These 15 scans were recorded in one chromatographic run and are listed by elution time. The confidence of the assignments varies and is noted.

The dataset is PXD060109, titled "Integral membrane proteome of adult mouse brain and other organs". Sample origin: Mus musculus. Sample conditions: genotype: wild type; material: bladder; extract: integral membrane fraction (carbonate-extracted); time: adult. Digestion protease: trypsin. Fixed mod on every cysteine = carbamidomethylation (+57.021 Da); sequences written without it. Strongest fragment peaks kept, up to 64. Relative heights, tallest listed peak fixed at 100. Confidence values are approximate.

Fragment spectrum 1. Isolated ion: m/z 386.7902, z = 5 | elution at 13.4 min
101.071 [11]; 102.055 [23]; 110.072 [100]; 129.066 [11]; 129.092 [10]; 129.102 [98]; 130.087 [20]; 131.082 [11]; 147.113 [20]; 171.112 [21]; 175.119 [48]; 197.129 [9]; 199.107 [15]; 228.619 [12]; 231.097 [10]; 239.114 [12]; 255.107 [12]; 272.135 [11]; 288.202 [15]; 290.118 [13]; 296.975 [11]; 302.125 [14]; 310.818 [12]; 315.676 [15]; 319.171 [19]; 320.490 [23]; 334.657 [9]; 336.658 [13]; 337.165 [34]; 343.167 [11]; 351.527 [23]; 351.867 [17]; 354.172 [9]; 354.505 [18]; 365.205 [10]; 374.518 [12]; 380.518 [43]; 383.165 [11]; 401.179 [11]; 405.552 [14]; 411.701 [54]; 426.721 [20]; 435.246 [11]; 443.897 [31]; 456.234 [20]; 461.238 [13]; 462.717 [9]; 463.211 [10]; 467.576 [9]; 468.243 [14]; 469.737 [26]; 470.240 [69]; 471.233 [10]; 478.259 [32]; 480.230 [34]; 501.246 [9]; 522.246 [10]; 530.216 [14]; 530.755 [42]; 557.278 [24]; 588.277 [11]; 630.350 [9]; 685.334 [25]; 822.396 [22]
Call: unknown

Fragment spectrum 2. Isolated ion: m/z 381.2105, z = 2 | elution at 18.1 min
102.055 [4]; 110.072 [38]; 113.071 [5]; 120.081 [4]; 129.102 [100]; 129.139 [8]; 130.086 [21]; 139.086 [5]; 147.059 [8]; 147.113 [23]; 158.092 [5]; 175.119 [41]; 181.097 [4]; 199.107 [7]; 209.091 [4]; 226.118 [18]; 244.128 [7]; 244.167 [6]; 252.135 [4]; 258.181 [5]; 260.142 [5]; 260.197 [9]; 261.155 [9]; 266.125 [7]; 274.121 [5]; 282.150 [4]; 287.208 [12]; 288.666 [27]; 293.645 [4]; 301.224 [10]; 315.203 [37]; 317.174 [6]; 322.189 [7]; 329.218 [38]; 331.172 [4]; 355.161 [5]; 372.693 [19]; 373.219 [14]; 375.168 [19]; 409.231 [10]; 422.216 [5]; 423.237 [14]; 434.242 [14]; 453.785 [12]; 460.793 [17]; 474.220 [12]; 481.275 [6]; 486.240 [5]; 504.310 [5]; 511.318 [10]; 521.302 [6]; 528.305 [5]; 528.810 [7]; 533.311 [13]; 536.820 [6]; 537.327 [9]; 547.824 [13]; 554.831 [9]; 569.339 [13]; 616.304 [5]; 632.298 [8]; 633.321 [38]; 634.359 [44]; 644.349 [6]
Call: KGNDSLK (prob. 55%) / another sequence or form (prob. 45%)
Identified fragments:
102.055 [4] <?>; 110.072 [38] <?>; 113.071 [5] <?>; 120.081 [4] <?>; 129.102 [100] <y1-H2O>; 129.139 [8] <?>; 130.086 [21] <y1-NH3>; 139.086 [5] <?>; 147.059 [8] <?>; 147.113 [23] <y1>; 158.092 [5] <?>; 175.119 [41] <?>; 181.097 [4] <?>; 199.107 [7] <?>; 209.091 [4] <?>; 226.118 [18] <?>; 244.128 [7] <?>; 244.167 [6] <?>; 252.135 [4] <?>; 258.181 [5] <?>; 260.142 [5] <?>; 260.197 [9] <y2>; 261.155 [9] <?>; 266.125 [7] <?>; 274.121 [5] <?>; 282.150 [4] <?>; 287.208 [12] <?>; 288.666 [27] <?>; 293.645 [4] <?>; 301.224 [10] <?>; 315.203 [37] <?>; 317.174 [6] <?>; 322.189 [7] <?>; 329.218 [38] <y3-H2O>; 331.172 [4] <?>; 355.161 [5] <?>; 372.693 [19] <prec-NH3²⁺>; 373.219 [14] <?>; 375.168 [19] <?>; 409.231 [10] <?>; 422.216 [5] <?>; 423.237 [14] <?>; 434.242 [14] <?>; 453.785 [12] <?>; 460.793 [17] <?>; 474.220 [12] <?>; 481.275 [6] <?>; 486.240 [5] <?>; 504.310 [5] <?>; 511.318 [10] <?>; 521.302 [6] <?>; 528.305 [5] <?>; 528.810 [7] <?>; 533.311 [13] <?>; 536.820 [6] <?>; 537.327 [9] <?>; 547.824 [13] <?>; 554.831 [9] <?>; 569.339 [13] <?>; 616.304 [5] <y6-NH3>; 632.298 [8] <?>; 633.321 [38] <y6>; 634.359 [44] <?>; 644.349 [6] <?>

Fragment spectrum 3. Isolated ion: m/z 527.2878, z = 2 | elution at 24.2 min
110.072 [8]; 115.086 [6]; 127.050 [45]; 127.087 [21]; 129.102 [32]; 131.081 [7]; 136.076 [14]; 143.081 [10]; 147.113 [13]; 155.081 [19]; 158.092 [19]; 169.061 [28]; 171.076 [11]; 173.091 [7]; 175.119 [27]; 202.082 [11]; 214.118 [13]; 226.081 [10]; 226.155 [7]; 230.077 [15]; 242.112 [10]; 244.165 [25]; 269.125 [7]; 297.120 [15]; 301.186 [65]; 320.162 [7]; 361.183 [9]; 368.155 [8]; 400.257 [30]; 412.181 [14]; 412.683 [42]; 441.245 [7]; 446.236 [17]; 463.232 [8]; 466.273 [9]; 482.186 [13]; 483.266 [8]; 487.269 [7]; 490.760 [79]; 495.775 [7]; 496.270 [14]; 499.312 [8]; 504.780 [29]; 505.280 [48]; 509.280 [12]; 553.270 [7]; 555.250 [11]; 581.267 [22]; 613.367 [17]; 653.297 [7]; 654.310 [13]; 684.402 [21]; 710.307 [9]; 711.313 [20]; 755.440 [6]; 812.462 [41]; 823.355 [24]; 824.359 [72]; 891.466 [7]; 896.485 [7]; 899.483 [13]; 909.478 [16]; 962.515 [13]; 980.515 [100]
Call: not identified

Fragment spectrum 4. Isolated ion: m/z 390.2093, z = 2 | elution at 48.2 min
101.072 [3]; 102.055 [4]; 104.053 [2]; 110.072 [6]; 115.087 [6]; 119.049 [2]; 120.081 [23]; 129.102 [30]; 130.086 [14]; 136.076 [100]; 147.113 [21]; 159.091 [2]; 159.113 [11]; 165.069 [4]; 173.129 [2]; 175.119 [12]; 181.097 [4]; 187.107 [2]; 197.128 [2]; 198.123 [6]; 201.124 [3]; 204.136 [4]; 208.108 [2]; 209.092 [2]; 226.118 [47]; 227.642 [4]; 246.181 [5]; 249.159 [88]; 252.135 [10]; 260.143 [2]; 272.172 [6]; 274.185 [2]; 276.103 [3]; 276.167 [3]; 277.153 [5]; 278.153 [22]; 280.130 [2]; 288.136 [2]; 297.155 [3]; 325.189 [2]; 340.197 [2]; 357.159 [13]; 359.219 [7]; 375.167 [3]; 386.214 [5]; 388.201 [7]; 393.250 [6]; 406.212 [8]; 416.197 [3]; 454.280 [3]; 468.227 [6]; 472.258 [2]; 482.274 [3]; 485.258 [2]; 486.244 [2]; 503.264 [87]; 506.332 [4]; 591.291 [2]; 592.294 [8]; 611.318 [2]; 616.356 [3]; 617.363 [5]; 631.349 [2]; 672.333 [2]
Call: unassigned

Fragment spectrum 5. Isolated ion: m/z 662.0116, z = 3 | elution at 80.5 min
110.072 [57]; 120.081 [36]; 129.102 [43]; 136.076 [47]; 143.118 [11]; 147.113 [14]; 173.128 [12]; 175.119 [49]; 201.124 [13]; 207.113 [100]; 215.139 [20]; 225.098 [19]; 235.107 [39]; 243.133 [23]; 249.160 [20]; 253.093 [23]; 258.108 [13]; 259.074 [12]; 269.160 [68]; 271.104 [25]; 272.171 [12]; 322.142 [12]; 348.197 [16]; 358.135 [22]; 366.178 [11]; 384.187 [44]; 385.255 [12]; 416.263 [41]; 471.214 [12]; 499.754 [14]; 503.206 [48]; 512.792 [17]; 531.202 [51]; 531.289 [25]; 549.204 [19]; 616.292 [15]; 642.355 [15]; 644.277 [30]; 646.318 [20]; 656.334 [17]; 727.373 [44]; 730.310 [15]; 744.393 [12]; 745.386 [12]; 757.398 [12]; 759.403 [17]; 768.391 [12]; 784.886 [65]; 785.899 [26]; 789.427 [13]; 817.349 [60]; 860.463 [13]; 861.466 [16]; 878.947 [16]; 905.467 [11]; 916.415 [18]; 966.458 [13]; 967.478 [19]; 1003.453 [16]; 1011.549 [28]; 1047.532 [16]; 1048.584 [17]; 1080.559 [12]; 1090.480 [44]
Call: no confident match
Part of the spectrum fits: SFSSVSMQLSHD (2+, m/z 662.80): 235.11 (b2) | 271.10 (y2) | 322.14 (b3) | 358.14 (y3) | 817.35 (y7) | 916.42 (y8) | 1003.45 (y9) | 1090.48 (y10)

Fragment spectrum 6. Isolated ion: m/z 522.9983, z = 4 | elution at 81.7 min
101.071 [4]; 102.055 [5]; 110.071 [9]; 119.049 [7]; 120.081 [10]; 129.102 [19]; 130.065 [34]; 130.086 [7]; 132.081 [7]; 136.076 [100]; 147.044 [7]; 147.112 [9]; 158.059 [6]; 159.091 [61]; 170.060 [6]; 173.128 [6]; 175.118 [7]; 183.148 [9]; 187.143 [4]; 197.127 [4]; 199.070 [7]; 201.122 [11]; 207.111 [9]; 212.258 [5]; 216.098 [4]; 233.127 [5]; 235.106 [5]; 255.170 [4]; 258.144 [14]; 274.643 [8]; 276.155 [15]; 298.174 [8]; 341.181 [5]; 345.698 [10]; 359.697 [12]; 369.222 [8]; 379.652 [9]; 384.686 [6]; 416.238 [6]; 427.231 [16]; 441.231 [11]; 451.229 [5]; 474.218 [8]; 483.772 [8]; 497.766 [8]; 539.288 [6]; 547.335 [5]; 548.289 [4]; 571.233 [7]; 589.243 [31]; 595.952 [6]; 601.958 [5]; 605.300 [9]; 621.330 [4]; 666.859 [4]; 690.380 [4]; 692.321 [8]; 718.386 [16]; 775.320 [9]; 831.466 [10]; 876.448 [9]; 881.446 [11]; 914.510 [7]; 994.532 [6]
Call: unassigned

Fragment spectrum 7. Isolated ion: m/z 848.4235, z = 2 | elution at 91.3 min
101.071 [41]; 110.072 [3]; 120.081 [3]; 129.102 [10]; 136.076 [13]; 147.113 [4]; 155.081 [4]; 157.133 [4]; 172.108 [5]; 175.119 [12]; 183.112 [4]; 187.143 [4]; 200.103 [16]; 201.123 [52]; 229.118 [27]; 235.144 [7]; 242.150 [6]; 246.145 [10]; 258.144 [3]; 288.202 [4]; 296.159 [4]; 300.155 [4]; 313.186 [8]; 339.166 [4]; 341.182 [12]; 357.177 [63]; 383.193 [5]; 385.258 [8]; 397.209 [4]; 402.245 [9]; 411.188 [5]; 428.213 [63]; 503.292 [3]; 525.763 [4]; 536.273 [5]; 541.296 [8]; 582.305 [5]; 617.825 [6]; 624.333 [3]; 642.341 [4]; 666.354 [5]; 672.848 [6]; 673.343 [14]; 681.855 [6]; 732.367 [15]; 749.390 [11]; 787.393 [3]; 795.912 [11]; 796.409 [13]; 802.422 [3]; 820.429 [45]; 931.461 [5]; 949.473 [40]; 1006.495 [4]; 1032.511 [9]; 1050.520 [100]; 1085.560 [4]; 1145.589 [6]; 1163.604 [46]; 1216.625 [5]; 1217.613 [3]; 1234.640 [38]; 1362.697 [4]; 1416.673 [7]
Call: unknown

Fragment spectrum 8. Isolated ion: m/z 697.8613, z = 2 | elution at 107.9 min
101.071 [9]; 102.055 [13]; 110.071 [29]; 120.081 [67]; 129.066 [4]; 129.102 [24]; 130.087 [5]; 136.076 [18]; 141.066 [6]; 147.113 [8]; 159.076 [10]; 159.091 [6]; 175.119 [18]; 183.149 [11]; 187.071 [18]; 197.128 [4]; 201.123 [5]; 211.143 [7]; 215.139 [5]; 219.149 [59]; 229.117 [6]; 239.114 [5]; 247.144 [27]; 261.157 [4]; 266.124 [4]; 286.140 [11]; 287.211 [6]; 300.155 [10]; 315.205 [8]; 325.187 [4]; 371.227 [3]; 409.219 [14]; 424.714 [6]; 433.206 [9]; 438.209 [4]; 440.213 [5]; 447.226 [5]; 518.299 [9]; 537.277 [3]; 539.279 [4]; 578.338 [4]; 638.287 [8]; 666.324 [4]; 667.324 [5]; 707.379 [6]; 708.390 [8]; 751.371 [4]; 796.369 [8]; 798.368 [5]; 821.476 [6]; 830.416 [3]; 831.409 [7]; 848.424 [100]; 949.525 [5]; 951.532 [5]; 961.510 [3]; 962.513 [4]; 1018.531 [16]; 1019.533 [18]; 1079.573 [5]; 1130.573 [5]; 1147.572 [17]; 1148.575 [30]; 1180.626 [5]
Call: unidentified

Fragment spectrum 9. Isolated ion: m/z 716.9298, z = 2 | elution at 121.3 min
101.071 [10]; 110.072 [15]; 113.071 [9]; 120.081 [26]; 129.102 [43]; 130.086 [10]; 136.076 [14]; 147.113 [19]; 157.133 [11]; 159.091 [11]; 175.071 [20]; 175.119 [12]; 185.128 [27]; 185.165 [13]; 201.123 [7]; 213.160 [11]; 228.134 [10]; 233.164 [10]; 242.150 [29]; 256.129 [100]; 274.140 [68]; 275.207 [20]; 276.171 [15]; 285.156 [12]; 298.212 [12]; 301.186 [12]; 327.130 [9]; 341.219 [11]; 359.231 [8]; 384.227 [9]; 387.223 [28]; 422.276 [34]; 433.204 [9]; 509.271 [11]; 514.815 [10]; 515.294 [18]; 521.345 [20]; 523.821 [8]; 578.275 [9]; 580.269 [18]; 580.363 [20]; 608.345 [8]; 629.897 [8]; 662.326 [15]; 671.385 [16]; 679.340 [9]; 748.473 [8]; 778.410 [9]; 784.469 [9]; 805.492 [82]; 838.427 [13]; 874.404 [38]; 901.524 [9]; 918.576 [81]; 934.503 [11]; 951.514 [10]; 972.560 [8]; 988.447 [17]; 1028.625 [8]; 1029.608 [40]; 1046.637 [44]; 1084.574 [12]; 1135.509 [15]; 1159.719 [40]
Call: none found

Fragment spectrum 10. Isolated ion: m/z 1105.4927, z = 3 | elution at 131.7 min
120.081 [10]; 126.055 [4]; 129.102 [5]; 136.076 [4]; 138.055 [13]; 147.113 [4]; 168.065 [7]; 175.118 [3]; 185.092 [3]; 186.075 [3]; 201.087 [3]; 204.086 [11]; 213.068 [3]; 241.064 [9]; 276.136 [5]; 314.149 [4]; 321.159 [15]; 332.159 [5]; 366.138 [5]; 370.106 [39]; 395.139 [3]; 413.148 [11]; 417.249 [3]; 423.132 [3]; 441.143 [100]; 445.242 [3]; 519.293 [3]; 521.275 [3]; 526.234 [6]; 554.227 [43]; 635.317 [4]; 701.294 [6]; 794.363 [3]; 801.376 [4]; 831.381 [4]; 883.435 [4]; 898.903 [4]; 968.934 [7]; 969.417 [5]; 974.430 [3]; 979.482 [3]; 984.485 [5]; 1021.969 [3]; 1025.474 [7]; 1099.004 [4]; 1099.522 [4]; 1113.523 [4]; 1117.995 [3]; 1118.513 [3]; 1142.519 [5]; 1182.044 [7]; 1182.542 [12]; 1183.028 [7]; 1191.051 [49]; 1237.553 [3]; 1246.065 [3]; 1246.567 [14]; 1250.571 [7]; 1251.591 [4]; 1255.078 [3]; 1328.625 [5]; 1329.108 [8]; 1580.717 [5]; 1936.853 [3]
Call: unknown

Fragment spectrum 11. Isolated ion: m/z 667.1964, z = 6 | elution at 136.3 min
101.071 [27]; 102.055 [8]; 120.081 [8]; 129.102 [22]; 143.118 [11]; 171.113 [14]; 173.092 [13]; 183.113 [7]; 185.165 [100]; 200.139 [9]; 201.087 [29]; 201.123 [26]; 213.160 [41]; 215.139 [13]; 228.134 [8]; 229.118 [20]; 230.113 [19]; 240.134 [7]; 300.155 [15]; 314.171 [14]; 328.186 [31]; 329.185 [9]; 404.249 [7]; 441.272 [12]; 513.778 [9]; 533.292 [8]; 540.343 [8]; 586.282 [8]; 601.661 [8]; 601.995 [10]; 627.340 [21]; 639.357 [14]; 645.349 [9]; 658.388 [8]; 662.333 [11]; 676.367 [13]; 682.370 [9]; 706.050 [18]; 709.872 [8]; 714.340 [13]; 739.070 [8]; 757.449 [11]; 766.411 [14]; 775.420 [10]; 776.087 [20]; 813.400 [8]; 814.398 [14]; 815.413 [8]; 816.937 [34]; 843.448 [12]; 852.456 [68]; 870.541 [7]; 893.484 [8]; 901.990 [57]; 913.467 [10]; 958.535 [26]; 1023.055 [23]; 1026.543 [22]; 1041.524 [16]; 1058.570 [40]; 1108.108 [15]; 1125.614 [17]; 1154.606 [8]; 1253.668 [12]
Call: no peptide assigned

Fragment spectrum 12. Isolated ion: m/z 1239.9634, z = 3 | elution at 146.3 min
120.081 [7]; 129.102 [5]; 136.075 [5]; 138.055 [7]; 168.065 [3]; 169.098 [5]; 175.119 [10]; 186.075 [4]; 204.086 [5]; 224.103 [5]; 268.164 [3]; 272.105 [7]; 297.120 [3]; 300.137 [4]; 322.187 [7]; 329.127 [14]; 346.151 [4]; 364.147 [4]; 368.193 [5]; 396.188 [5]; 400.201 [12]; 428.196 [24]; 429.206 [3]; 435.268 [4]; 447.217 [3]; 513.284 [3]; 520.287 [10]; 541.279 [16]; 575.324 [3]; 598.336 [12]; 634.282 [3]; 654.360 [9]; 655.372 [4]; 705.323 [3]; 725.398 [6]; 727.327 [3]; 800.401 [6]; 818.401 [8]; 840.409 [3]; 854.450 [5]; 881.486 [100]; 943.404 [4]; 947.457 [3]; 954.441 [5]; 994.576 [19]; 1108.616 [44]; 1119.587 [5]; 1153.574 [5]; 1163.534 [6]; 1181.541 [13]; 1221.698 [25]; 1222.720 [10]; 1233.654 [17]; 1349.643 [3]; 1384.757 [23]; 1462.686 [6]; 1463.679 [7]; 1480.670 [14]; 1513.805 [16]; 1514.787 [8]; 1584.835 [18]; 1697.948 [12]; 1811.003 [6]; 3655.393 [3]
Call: unassigned

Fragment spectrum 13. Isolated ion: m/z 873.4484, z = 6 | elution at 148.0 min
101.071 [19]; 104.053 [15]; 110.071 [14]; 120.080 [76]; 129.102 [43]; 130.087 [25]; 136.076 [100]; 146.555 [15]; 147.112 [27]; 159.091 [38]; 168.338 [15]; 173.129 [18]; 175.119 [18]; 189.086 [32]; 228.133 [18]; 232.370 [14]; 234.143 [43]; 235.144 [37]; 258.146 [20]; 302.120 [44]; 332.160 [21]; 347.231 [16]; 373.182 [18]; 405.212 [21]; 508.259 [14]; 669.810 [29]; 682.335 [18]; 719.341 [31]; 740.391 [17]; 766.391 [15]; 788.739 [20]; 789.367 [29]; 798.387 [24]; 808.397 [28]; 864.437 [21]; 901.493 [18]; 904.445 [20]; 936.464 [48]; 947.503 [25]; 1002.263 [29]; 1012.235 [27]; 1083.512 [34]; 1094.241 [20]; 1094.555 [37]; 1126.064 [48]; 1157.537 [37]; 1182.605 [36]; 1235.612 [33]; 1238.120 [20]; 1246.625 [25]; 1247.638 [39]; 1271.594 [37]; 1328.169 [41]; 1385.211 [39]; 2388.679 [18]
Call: no peptide assigned

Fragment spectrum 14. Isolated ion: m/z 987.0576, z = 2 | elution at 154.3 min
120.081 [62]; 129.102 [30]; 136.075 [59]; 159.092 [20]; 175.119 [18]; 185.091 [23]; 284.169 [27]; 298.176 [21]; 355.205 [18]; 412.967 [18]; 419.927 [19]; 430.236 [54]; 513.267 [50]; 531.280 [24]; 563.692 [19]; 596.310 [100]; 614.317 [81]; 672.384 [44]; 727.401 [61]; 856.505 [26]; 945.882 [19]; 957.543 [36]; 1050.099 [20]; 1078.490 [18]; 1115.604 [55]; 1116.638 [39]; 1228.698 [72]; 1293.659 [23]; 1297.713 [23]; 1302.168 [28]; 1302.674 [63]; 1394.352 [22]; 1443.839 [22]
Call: unidentified

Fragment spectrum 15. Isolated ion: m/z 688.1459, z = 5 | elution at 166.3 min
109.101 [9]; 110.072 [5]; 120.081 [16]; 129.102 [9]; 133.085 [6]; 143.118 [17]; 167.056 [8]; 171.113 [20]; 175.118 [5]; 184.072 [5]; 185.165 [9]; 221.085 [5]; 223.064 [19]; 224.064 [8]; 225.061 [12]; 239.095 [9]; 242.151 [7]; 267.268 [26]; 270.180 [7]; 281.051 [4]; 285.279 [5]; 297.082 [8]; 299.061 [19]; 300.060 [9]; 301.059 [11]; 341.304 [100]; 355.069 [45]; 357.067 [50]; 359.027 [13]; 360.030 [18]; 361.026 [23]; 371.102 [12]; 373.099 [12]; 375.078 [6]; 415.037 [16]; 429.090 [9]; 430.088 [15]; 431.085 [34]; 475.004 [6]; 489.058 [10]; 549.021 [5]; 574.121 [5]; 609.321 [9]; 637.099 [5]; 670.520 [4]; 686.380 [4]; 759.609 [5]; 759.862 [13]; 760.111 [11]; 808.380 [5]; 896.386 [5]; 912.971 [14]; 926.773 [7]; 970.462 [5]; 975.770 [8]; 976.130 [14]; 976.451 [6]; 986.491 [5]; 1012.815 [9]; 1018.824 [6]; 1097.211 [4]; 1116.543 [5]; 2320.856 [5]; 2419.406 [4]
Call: no peptide assigned